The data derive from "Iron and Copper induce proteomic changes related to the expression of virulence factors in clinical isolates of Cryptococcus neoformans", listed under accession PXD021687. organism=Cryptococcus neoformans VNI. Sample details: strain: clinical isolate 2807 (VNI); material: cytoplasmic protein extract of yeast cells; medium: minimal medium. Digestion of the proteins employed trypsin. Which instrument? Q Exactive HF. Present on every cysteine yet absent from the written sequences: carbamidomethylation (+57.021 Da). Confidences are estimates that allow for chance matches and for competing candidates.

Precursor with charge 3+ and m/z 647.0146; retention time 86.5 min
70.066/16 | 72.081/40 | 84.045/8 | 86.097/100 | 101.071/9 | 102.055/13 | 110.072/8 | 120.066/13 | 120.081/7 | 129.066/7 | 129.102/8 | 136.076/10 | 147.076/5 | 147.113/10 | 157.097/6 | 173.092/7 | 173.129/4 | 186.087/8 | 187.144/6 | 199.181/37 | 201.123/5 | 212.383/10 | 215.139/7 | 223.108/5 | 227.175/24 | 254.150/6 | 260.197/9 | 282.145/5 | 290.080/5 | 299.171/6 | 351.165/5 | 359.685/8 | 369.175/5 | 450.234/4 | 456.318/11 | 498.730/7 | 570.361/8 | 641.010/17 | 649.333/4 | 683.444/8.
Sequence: QGLSVNHYDIEINPVIK, 0.90
Elemental formula: C87H139N23O27 | Error: +0.5 ppm | Backbone bonds with an ion: 7 of 16 | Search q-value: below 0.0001 | From protein: Argonaute (CNAG_04609, J9VW13) | Species: Cryptococcus neoformans | Order taken from the database: Q1-G2, S4-E11, P14-V15
Annotated peaks:
immonium P	70.066
immonium V	72.081
immonium E-H2O	84.045
immonium L/I	86.097
a1	101.071
immonium E	102.055
immonium H	110.072
y1-H2O	129.102
immonium Y	136.076
y1	147.113
int(LS-CO)	173.129
b2	186.087
int(LS)	201.123
y2	260.197
b3-NH3	282.145
b3	299.171
b7-H2O++	359.685
b4-NH3	369.175
y4	456.318
b9-H2O++	498.730
y5	570.361
prec-H2O+++	641.010
y6	683.444